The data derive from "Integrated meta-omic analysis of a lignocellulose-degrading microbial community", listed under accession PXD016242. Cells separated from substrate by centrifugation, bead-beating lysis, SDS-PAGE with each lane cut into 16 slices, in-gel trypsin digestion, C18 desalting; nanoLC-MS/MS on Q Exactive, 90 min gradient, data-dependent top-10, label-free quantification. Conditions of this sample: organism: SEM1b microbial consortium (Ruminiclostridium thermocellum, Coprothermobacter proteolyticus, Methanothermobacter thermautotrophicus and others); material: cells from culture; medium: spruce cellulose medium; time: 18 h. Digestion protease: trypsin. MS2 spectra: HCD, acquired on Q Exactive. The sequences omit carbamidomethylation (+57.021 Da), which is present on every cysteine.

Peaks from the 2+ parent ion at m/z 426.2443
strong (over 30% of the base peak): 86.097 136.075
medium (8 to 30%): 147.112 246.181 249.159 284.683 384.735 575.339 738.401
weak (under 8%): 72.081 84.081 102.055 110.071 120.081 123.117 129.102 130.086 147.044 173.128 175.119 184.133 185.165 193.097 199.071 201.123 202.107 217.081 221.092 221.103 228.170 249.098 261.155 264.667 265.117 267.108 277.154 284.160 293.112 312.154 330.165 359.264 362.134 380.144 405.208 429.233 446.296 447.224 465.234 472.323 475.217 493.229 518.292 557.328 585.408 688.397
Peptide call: LYESIVK
Estimated probability: 90%
Modifications: none
Theoretical neutral mass: 850.4800 Da
Share of listed intensity explained: 82%
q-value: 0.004
Protein match: phosphoserine transaminase (Cthe_0295, A3DC54)
Neutral mass: 850.474 Da
Order taken from the database: none
Matched peaks:
m/z 72.081: Imm-V
m/z 84.081: Imm-K-NH3
m/z 86.097: Imm-L/I
m/z 102.055: Imm-E
m/z 129.102: y1-H2O+
m/z 130.086: y1-NH3+
m/z 136.075: Imm-Y
m/z 147.112: y1+
m/z 173.128: int SI-CO
m/z 199.071: int ES-H2O
m/z 201.123: int SI
m/z 217.081: int ES
m/z 228.170: y2-H2O+
m/z 246.181: y2+
m/z 249.159: a2+
m/z 265.117: int YE-CO
m/z 277.154: b2+
m/z 293.112: int YE
m/z 312.154: int ESI-H2O
m/z 330.165: int ESI
m/z 359.264: y3+
m/z 362.134: int YES-H2O
m/z 380.144: int YES
m/z 429.233: int ESIV
m/z 446.296: y4+
m/z 465.234: a4+
m/z 475.217: b4-H2O+
m/z 493.229: b4+
m/z 557.328: y5-H2O+
m/z 575.339: y5+
m/z 738.401: y6+